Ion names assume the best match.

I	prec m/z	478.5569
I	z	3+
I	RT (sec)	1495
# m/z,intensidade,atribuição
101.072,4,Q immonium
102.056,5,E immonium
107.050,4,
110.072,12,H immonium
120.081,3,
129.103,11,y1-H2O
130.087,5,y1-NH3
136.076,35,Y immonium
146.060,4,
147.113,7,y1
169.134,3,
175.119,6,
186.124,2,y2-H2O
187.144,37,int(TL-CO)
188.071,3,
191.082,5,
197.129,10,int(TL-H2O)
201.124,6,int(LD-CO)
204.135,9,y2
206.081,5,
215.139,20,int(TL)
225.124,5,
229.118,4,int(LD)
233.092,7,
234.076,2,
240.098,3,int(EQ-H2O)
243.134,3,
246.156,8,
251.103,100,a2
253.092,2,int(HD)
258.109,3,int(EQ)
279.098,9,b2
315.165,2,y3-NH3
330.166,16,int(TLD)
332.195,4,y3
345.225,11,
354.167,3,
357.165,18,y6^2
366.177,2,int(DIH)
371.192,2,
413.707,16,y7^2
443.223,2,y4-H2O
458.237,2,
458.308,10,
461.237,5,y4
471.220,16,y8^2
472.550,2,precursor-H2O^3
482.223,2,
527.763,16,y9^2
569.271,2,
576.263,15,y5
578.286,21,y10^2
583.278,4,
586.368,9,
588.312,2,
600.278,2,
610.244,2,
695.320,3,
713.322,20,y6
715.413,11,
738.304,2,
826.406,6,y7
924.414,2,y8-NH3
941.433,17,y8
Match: DYTLDIHDEQGK - 99%
PTMs: none | Chemical formula: C61H92N16O24 | Calculated mass: 1432.6470 Da | Mass error: +1.3 ppm | Protein: Glycerol-3-phosphate dehydrogenase (GPY51_18665, A0A6L9JSN5)

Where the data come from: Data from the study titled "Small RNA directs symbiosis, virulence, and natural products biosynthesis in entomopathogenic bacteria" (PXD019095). Organism of origin: Photorhabdus laumondii. Digestion protease: trypsin. Spectrometer: Q Exactive.